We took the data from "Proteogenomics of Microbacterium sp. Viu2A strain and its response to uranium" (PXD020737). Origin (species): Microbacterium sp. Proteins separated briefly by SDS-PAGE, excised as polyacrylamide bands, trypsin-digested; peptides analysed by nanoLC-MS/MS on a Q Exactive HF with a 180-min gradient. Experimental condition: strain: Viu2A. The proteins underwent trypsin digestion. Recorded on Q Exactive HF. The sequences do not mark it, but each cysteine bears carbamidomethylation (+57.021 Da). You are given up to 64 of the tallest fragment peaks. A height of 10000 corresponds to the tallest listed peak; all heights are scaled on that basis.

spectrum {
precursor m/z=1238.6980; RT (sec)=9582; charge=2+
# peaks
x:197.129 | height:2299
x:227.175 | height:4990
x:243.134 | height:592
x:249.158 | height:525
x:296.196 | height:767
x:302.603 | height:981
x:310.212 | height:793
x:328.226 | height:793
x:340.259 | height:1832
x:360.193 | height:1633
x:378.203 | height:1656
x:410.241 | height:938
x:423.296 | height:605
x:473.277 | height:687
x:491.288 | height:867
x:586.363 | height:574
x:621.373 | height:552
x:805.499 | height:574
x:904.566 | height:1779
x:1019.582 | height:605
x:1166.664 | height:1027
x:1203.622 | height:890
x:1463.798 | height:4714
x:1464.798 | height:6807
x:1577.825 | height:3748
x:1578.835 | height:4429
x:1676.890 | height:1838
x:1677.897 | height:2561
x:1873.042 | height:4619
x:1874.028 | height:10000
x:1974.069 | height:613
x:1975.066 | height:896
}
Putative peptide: LLLYTPVVNPAEFDVAIAYLVR (99%)
Molecular formula: C119H186N26O31
Theoretical neutral mass: 2475.3777 Da
Backbone bonds with an ion: 12 of 21
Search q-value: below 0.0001
Measured neutral mass: 2475.381 Da
Order not fixed by the main ion series: P6-V7, P10-E12, A16-I17, A18-R22
Annotated peaks: 1464.798 = y13+i | 227.175 = b2 | 1463.798 = y13 | 1873.042 = y17 | 1578.835 = y14+i | 1577.825 = y14 | 1677.897 = y15+i | 197.129 = internal PV | 1676.890 = y15 | 340.259 = b3 | 904.566 = y8 | 378.203 = internal LYT | 360.193 = internal LYT-H2O | 1166.664 = y10 | 410.241 = internal PVVN | 1975.066 = y18+i | 491.288 = internal LLYT | 296.196 = internal PVV | 1974.069 = y18 | 1019.582 = y9 | 586.363 = b5-H2O | 805.499 = y7 | 621.373 = y5